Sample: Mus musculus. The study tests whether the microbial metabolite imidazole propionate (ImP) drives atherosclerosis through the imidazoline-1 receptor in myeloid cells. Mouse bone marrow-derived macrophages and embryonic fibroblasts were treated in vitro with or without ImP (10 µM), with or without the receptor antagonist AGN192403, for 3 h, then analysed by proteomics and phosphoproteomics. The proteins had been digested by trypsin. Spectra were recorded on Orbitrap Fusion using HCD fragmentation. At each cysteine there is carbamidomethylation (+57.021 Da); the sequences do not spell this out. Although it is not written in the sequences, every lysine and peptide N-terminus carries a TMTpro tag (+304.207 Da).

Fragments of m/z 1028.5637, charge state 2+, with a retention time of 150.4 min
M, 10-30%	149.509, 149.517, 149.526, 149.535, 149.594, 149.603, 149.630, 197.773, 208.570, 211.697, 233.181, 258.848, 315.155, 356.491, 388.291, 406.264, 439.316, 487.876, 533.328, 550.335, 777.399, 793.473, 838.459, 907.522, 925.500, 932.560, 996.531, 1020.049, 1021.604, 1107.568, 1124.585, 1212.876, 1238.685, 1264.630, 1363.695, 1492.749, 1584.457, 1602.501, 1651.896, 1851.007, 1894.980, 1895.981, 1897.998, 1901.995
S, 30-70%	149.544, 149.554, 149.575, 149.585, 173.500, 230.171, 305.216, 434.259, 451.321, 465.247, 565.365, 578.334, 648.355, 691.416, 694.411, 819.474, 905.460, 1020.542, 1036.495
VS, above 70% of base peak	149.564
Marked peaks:
ion	m/z
whole tag	305.216
y1	451.321
b1	465.247
a2	550.335
y2	565.365
b2	578.334
b3	691.416
y3	694.411
b4	819.474
y5	838.459
y6	925.500
b5	932.560
y7	996.531
y8-NH3	1107.568
y8	1124.585
Candidate sequences:
1. CLLQIQASSGENK [probable, 90%]
Elemental formula: C75[13C]14H152N20[15N]4O28S
Theoretical neutral mass: 2055.1280 Da
Mass error: -7.4 ppm
Share of listed intensity explained: 33%
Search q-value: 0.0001
Source protein: Mitochondrial carnitine/acylcarnitine carrier protein (Slc25a20, Q9Z2Z6)
Position in protein: 136-148
Protein's organism: Mus musculus
Neutral mass: 2055.113 Da